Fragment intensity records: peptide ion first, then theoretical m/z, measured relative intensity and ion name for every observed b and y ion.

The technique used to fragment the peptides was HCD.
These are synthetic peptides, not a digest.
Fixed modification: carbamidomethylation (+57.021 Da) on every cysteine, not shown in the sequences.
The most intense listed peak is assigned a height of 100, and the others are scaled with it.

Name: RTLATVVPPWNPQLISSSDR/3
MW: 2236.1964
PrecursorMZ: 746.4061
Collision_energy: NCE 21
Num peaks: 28
175.119 1 y(1)
321.700 4 b(6)++
371.235 8 b(7)++
371.240 8 b(3)
419.761 4 b(8)++
464.210 2 y(4)
468.287 4 b(9)++
501.764 34 y(9)++
551.242 8 y(5)
558.786 9 y(10)++
561.327 4 b(10)++
618.348 13 b(11)++
642.393 16 b(6)
664.326 10 y(6)
700.352 4 y(12)++
730.904 4 b(13)++
741.462 49 b(7)
748.878 100 y(13)++
777.410 8 y(7)
787.446 5 b(14)++
843.988 6 b(15)++
887.504 2 b(16)++
1002.521 23 y(9)
1116.564 5 y(10)
1121.647 5 b(10)
1235.690 17 b(11)
1399.696 3 y(12)
1496.749 6 y(13)

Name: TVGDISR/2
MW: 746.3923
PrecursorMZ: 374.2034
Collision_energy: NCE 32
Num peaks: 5
175.119 100 y(1)
201.123 7 b(2)
258.145 6 b(3)
375.235 26 y(3)
547.283 51 y(5)

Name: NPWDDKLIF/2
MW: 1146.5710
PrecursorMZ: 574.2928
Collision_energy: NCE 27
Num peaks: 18
166.086 89 y(1)
212.103 11 b(2)
279.170 25 y(2)
398.182 15 b(3)
435.211 12 b(7)++
468.745 19 y(7)++
491.753 19 b(8)++
513.209 3 b(4)
517.271 100 y(8)++
520.349 2 y(4)
628.236 3 b(5)
635.376 9 y(5)
750.403 36 y(6)
756.331 19 b(6)
869.415 74 b(7)
936.483 25 y(7)
982.499 30 b(8)
1033.535 4 y(8)